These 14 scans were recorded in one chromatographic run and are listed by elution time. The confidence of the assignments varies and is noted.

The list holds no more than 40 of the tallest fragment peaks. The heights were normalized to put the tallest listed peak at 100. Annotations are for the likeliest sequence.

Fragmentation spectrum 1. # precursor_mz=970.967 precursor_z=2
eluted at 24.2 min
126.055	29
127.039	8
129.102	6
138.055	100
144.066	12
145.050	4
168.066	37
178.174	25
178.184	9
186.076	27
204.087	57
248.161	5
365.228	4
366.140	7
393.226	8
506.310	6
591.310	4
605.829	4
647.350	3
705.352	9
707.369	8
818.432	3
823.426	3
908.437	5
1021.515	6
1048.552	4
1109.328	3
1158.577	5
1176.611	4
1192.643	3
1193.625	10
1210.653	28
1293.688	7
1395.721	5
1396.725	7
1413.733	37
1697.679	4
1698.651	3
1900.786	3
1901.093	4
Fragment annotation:
129.102 a2+
138.055 HexNAc fragment oxonium
144.066 HexNAc fragment oxonium
168.066 HexNAc-2H2O oxonium
186.076 HexNAc-H2O oxonium
204.087 HexNAc oxonium
248.161 y2+
365.228 a4+
366.140 HexHexNAc oxonium
393.226 b4+
506.310 b5+
591.310 y5+
605.829 Y0++
705.352 y6+
707.369 Y1++
818.432 y7+
1210.653 Y0+
1413.733 Y1+
Top candidate: VGVHIN[Glycan:HexNAc2Hex2]NTQTK - very likely
Chemical formula: C79H133N19O37
Explained intensity: 70%
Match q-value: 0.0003
Protein: Contactin-associated protein-like 2 (Cntnap2, Q9CPW0)

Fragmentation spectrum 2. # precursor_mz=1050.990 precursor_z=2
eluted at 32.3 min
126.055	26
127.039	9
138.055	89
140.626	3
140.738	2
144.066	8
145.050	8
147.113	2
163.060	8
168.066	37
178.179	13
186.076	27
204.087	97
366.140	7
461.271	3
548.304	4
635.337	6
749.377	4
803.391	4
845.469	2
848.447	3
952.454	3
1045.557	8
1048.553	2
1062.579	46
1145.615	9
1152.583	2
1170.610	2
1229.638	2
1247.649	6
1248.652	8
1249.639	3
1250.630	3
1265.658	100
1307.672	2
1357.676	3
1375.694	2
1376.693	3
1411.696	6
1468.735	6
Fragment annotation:
138.055 HexNAc fragment oxonium
144.066 HexNAc fragment oxonium
147.113 y1+
168.066 HexNAc-2H2O oxonium
186.076 HexNAc-H2O oxonium
204.087 HexNAc oxonium
366.140 HexHexNAc oxonium
461.271 y4+
548.304 y5+
635.337 y6+
749.377 y7+
803.391 b8+
848.447 y8+
1062.579 Y0+
1265.658 Y1+
1468.735 Y2+
Top candidate: LTVNSSNSIK carrying about 1038 Da of N-glycan of unsettled composition - very likely

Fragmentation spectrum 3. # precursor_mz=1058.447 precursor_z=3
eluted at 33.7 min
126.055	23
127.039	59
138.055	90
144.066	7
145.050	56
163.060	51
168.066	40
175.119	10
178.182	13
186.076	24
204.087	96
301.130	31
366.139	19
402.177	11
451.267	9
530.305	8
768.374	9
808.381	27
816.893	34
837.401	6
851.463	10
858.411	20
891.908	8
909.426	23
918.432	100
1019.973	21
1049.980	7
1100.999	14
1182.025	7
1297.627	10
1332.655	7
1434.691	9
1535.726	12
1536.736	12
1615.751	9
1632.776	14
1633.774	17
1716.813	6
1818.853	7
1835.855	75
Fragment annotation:
138.055 HexNAc fragment oxonium
144.066 HexNAc fragment oxonium
168.066 HexNAc-2H2O oxonium
175.119 y1+
186.076 HexNAc-H2O oxonium
204.087 HexNAc oxonium
301.130 b2+
366.139 HexHexNAc oxonium
402.177 b3+
451.267 y3+
816.893 Y0++
851.463 y7+
918.432 Y1++
1019.973 Y2++
1100.999 Y3++
1182.025 Y4++
1332.655 y11+
1632.776 Y0+
1633.774 Y0+ 13C
1835.855 Y1+
Top candidate: YHTHEN[Glycan:HexNAc2Hex7]GTLEIYR - very likely
Chemical formula: C130H201N23O68
Explained intensity: 63%
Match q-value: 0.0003
Protein: Neural cell adhesion molecule L1-like protein (Chl1, P70232)

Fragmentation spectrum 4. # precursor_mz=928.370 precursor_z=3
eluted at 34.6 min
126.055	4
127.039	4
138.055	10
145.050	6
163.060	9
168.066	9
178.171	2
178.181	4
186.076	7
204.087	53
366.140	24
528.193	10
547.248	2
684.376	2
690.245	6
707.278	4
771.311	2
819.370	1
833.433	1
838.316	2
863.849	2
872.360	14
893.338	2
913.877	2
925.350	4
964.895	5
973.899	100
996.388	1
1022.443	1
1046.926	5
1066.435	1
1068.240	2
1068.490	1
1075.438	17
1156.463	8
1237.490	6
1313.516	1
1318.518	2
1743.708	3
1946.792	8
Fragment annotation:
138.055 HexNAc fragment oxonium
168.066 HexNAc-2H2O oxonium
186.076 HexNAc-H2O oxonium
204.087 HexNAc oxonium
366.140 HexHexNAc oxonium
528.193 Hex2HexNAc oxonium
547.248 y5+
690.245 y6-NH3+
707.278 y6+
771.311 Y3+++
819.370 b8+
838.316 y7+
872.360 Y0++
925.350 y8+
973.899 Y1++
996.388 y9+
1046.926 Y1+Fuc++
1075.438 Y2++
1156.463 Y3++
1237.490 Y4++
1318.518 Y5++
1743.708 Y0+
1946.792 Y1+
Top candidate: LTSC[Carbamidomethyl]ATN[Glycan:HexNAc2Hex3Fuc1]ASMC[Carbamidomethyl]GDEAR isolated at M+1 - very likely
Chemical formula: C105H176N24O57S3
Explained intensity: 86%
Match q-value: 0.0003
Protein: Prolow-density lipoprotein receptor-related protein 1 (Lrp1, Q91ZX7)

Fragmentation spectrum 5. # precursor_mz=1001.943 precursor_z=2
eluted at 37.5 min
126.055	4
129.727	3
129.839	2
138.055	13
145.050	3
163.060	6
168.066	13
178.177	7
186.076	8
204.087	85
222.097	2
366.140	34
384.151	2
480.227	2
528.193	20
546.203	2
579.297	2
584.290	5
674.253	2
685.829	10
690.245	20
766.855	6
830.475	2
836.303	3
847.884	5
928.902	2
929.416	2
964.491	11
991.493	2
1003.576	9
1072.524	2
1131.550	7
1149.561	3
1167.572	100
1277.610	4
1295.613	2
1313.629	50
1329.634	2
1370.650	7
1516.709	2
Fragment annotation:
138.055 HexNAc fragment oxonium
168.066 HexNAc-2H2O oxonium
186.076 HexNAc-H2O oxonium
204.087 HexNAc oxonium
366.140 HexHexNAc oxonium
480.227 y3+
528.193 Hex2HexNAc oxonium
579.297 y4+
584.290 Y1++
685.829 Y2++
766.855 Y3++
847.884 Y4++
928.902 Y5++
964.491 Y0+
1167.572 Y1+
1313.629 Y1+Fuc+
1370.650 Y2+
1516.709 Y2+Fuc+
Top candidate: N[Glycan:HexNAc2Hex3Fuc1]ATVVWM[Oxidation]K - very likely
Chemical formula: C83H135N13O41S
Explained intensity: 81%
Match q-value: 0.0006

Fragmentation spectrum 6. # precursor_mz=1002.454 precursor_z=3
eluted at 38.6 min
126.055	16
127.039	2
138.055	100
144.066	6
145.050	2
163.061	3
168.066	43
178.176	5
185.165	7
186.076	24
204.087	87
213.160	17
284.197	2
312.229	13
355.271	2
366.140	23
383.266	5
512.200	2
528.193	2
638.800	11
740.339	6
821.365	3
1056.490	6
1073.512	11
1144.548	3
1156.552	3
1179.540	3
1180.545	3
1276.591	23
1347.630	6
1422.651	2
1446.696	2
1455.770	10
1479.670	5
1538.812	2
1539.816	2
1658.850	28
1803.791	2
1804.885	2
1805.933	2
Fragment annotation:
138.055 HexNAc fragment oxonium
144.066 HexNAc fragment oxonium
168.066 HexNAc-2H2O oxonium
185.165 a2+
186.076 HexNAc-H2O oxonium
204.087 HexNAc oxonium
213.160 b2+
284.197 LVA internal
312.229 b3+
355.271 a4+
366.140 HexHexNAc oxonium
383.266 b4+
512.200 HexHexNAcFuc oxonium
528.193 Hex2HexNAc oxonium
1056.490 y10-NH3+
1073.512 y10+
1144.548 y11+
1455.770 Y0+
1658.850 Y1+
Top candidate: VLVAPPSEEANTTK with an N-glycan of about 1550 Da, composition not settled - very likely

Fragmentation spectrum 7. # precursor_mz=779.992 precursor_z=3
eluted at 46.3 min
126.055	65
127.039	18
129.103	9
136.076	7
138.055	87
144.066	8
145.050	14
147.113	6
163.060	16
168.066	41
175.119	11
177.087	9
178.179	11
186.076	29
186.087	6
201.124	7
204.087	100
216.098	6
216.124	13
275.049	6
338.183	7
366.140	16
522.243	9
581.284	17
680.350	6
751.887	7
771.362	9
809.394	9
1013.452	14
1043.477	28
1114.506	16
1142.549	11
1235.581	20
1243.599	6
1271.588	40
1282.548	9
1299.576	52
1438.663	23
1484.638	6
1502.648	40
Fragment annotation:
136.076 Y immonium
138.055 HexNAc fragment oxonium
144.066 HexNAc fragment oxonium
168.066 HexNAc-2H2O oxonium
175.119 y1+
186.076 HexNAc-H2O oxonium
186.087 b2+
204.087 HexNAc oxonium
338.183 y2+
366.140 HexHexNAc oxonium
581.284 y4+
680.350 y5+
809.394 y6+
1013.452 y8+
1114.506 y9+
1299.576 Y0+
1502.648 Y1+
Top candidate: N[Glycan:HexNAc2Hex3Fuc1]ATGM[Oxidation]EVGWYR - very likely
Chemical formula: C96H148N18O47S
Explained intensity: 57%
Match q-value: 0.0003

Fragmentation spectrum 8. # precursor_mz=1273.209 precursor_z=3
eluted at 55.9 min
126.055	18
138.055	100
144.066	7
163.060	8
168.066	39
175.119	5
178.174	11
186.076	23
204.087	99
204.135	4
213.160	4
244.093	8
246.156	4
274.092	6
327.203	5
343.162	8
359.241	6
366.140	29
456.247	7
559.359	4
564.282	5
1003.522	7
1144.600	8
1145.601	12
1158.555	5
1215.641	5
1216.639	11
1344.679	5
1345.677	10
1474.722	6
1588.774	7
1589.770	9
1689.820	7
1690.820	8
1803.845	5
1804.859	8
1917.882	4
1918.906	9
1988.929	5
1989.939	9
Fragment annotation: nothing assigned
Top candidate: no reliable match

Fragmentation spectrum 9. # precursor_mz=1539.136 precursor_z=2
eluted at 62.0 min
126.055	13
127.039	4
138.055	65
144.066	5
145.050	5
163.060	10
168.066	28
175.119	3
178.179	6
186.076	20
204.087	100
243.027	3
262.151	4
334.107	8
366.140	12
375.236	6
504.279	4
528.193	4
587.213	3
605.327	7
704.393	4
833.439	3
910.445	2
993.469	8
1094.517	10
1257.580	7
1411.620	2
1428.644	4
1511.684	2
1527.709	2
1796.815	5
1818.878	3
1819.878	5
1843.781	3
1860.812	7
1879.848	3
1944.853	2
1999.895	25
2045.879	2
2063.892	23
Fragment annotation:
138.055 HexNAc fragment oxonium
144.066 HexNAc fragment oxonium
168.066 HexNAc-2H2O oxonium
175.119 y1+
186.076 HexNAc-H2O oxonium
204.087 HexNAc oxonium
262.151 y2+
334.107 b3+
366.140 HexHexNAc oxonium
375.236 y3+
504.279 y4+
528.193 Hex2HexNAc oxonium
587.213 b6-NH3+
605.327 y5+
704.393 y6+
833.439 y7+
993.469 y8+
1094.517 y9+
1257.580 y10+
1411.620 y12-NH3+
1428.644 y12+
1527.709 y13+
1860.812 Y0+
2063.892 Y1+
Top candidate: DAM[Oxidation]VGNYTC[Carbamidomethyl]EVTELSR carrying about 1216 Da of N-glycan of unsettled composition - very likely

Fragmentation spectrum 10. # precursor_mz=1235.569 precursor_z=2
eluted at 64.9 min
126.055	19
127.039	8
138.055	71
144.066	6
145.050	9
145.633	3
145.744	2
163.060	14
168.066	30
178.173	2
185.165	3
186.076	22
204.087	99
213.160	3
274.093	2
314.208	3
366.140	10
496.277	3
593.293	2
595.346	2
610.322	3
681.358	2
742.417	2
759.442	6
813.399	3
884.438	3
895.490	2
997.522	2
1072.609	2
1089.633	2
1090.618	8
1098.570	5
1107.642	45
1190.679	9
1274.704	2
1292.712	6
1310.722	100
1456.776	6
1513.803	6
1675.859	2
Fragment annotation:
138.055 HexNAc fragment oxonium
144.066 HexNAc fragment oxonium
168.066 HexNAc-2H2O oxonium
185.165 a2+
186.076 HexNAc-H2O oxonium
204.087 HexNAc oxonium
213.160 b2+
314.208 b3+
366.140 HexHexNAc oxonium
496.277 y4+
593.293 y5-NH3+
595.346 b6-NH3+
610.322 y5+
681.358 y6+
742.417 b7-NH3+
759.442 b7+
895.490 y8+
1107.642 Y0+
1310.722 Y1+
1456.776 Y1+Fuc+
1513.803 Y2+
1675.859 Y3+
Top candidate: VLTLAN[Glycan:HexNAc2Hex5Fuc1]FTTK - very likely
Chemical formula: C103H172N14O54
Explained intensity: 81%
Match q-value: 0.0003
Protein: Thy-1 membrane glycoprotein (Thy1, P01831)

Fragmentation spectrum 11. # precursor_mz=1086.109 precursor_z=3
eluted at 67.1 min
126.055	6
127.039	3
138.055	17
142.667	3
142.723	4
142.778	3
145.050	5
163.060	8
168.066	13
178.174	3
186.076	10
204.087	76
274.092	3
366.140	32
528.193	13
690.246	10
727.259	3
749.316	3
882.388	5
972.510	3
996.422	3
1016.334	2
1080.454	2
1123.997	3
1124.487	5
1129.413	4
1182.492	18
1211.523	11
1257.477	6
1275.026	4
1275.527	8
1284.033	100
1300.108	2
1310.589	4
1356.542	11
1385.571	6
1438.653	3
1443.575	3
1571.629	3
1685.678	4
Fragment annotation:
138.055 HexNAc fragment oxonium
168.066 HexNAc-2H2O oxonium
186.076 HexNAc-H2O oxonium
204.087 HexNAc oxonium
366.140 HexHexNAc oxonium
528.193 Hex2HexNAc oxonium
727.259 b6+
1016.334 b8+
1129.413 b9+
1182.492 Y0++
1257.477 b10+
1284.033 Y1++
1356.542 b11+
1385.571 Y2++
1443.575 b12+
1571.629 b14+
1685.678 b15+
Top candidate: DEGDYFC[Carbamidomethyl]ELQVSGANPM[Oxidation]SSNK with an N-glycan of about 892 Da, composition not settled - very likely

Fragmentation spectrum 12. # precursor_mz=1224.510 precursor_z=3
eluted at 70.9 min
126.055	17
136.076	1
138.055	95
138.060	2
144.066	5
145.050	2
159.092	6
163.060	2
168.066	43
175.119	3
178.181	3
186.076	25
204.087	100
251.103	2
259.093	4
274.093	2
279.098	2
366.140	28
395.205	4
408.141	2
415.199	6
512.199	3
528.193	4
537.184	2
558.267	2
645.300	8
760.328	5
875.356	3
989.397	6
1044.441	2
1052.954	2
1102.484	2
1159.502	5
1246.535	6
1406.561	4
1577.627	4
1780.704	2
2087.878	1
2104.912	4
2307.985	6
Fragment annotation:
136.076 Y immonium
138.055 HexNAc fragment oxonium
144.066 HexNAc fragment oxonium
159.092 W immonium
168.066 HexNAc-2H2O oxonium
175.119 y1+
186.076 HexNAc-H2O oxonium
204.087 HexNAc oxonium
251.103 SY internal
366.140 HexHexNAc oxonium
395.205 y3+
415.199 b3+
512.199 HexHexNAcFuc oxonium
528.193 Hex2HexNAc oxonium
558.267 y4+
645.300 y5+
760.328 y6+
875.356 y7+
989.397 y8+
1052.954 Y0++
1102.484 y9+
1159.502 y10+
1246.535 y11+
1406.561 y12+
1577.627 y14+
2104.912 Y0+
2307.985 Y1+
Top candidate: LDWLGNC[Carbamidomethyl]SGLNDDSYGYR with an N-glycan of about 1566 Da, composition not settled, taking the precursor as the M+1 isotope peak - very likely

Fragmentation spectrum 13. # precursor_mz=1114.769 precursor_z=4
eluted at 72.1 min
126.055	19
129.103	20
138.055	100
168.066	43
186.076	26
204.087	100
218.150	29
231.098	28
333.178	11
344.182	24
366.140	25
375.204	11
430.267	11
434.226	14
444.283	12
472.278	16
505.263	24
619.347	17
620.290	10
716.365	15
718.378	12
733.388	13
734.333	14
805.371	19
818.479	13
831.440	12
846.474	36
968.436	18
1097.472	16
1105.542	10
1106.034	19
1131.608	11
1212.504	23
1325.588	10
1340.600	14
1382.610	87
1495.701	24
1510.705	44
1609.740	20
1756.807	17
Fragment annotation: nothing assigned
Top candidate: unidentified

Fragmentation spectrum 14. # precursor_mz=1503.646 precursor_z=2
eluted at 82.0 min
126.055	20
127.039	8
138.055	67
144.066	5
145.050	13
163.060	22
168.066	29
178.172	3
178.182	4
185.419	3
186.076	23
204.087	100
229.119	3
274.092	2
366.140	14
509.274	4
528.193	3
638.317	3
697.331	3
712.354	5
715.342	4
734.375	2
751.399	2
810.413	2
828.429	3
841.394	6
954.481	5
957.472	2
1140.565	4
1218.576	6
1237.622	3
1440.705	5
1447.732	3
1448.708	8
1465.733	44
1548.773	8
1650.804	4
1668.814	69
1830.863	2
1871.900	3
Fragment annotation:
138.055 HexNAc fragment oxonium
144.066 HexNAc fragment oxonium
168.066 HexNAc-2H2O oxonium
186.076 HexNAc-H2O oxonium
204.087 HexNAc oxonium
229.119 b2+
366.140 HexHexNAc oxonium
509.274 y4+
528.193 Hex2HexNAc oxonium
638.317 y5+
697.331 b6-H2O+
715.342 b6+
734.375 y6-NH3+
751.399 y6+
810.413 b7-H2O+
828.429 b7+
957.472 b8+
1218.576 b10+
1237.622 y10+
1465.733 Y0+
1668.814 Y1+
1871.900 Y2+
Top candidate: IDVNSWIENFTK plus an N-glycan near 1541 Da; its composition is open - very likely

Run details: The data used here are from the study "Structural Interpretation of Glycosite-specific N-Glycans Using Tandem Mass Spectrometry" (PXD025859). Sample conditions: organism: Mus musculus; material: brain; treatment: hexosaminidase. Protein digestion was performed with trypsin. How were the spectra acquired? On Orbitrap Fusion Lumos, using HCD.